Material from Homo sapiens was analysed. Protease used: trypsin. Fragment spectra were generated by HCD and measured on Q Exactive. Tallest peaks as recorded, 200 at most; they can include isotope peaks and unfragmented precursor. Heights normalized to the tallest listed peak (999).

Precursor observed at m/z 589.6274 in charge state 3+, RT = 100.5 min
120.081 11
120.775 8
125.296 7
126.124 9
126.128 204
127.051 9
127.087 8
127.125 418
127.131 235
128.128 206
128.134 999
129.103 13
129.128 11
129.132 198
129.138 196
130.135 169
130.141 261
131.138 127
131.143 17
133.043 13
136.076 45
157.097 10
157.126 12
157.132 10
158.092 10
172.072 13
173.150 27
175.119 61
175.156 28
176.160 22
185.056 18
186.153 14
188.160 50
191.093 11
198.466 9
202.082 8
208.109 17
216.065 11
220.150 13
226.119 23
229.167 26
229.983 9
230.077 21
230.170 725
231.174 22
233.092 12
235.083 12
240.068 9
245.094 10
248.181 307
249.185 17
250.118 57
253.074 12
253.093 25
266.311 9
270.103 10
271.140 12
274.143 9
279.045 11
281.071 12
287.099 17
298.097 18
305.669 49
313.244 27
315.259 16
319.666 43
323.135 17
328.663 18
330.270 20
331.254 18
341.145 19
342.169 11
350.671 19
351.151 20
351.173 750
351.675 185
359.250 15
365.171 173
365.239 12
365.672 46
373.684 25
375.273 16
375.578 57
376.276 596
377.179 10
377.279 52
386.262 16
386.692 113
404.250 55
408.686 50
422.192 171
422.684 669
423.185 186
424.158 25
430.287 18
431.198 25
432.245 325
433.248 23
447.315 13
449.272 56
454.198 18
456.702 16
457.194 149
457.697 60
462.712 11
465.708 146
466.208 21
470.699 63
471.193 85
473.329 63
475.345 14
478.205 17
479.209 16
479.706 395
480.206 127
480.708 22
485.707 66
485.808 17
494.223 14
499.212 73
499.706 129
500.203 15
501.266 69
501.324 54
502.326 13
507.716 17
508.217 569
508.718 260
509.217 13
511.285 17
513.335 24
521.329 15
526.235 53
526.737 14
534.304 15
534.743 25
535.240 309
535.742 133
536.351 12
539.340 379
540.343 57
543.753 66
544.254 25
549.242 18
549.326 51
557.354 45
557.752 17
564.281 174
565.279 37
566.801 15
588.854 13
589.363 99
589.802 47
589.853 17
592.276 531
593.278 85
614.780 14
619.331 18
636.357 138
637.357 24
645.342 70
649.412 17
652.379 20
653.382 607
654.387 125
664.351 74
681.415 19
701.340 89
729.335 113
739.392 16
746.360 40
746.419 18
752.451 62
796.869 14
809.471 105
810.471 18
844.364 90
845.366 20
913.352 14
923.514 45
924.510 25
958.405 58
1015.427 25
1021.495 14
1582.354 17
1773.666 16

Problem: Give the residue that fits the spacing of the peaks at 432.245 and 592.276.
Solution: Taking the difference yields 160.031, in agreement with cysteine (C) with carbamidomethylation, residue mass 160.031.

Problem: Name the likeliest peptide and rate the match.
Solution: (+229.16)-W(+15.99)C(+57.02)HDNGVNYK(+229.16) (90%)

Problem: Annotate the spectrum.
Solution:
126.124: reporter ion
126.128: reporter ion
127.125: reporter ion
127.131: reporter ion
128.128: reporter ion
128.134: reporter ion
129.103: internal GV-CO
129.128: reporter ion
129.132: reporter ion
129.138: reporter ion
130.135: reporter ion
130.141: reporter ion
131.138: reporter ion
131.143: reporter ion
133.043: C(cam) immonium
136.076: Y immonium
157.097: internal GV
172.072: internal NG
202.082: internal DN-CO
230.077: internal DN
230.170: whole tag
231.174: whole tag+i
253.093: internal HD
270.103: internal C(+57.02)H-CO
271.140: internal NGV
287.099: internal DNG
298.097: internal C(+57.02)H
359.250: y1-NH3
365.171: b3^2
365.672: b3^2+i
376.276: y1
377.179: internal VNY
377.279: y1+i
404.250: a1
422.684: b4^2
423.185: b4^2+i
424.158: internal HDNG
432.245: b1
433.248: b1+i
470.699: b5-H2O^2
471.193: b5-NH3^2
479.706: b5^2
480.206: b5^2+i
480.708: b5^2+2i
499.212: b6-H2O^2
499.706: b6-NH3^2
500.203: b6-NH3^2+i
508.217: b6^2
508.718: b6^2+i
509.217: b6^2+2i
521.329: y2-H2O
539.340: y2
540.343: y2+i
549.242: b7-NH3^2
557.752: b7^2
564.281: a2
565.279: a2+i
592.276: b2
593.278: b2+i
636.357: y3-NH3
637.357: y3-NH3+i
653.382: y3
654.387: y3+i
701.340: a3
729.335: b3
752.451: y4
809.471: y5
810.471: y5+i
844.364: b4
845.366: b4+i
923.514: y6
924.510: y6+i
958.405: b5
1015.427: b6

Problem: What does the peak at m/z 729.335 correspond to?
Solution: That peak, m/z 729.335, is b3: the first 3 residues (WCH), charge 1+.

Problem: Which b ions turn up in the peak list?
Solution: b1, b2, b3, b4, b5, b6 and b7.

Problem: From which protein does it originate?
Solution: Fibronectin (FN1, P02751), residues 2341 to 2350.

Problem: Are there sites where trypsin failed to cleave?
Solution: The peptide contains none.